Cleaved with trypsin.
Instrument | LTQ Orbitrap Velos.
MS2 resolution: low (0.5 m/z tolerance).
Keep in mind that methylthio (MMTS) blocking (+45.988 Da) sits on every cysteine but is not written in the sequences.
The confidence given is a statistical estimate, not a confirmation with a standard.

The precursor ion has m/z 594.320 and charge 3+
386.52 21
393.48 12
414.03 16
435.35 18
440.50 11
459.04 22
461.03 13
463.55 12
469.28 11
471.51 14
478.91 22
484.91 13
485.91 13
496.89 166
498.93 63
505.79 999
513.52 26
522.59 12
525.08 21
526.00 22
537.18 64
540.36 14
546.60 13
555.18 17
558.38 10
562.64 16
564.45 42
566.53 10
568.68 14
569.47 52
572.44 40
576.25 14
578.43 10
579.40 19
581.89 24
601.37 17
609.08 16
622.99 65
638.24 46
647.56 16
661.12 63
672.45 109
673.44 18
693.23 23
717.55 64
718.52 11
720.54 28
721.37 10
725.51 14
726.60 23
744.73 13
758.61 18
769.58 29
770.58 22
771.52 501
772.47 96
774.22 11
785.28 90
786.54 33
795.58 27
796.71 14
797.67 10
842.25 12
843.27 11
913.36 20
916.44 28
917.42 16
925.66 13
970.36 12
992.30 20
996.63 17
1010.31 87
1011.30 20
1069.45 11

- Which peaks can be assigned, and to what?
  y5	537.18
y6	638.24
y7	785.28
y9	913.36
y10	1010.31
y10^2+	505.79
b6	672.45
b7	771.52
b10^2+	498.93
b11^2+	572.44
b12^2+	622.99
y10-H2O^2+	496.89
b6 isotope	673.44
b7 isotope	772.47
y10 isotope	1011.30

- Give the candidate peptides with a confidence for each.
  KIVLFAVPGAFTPGCSK
Match confidence: 0.99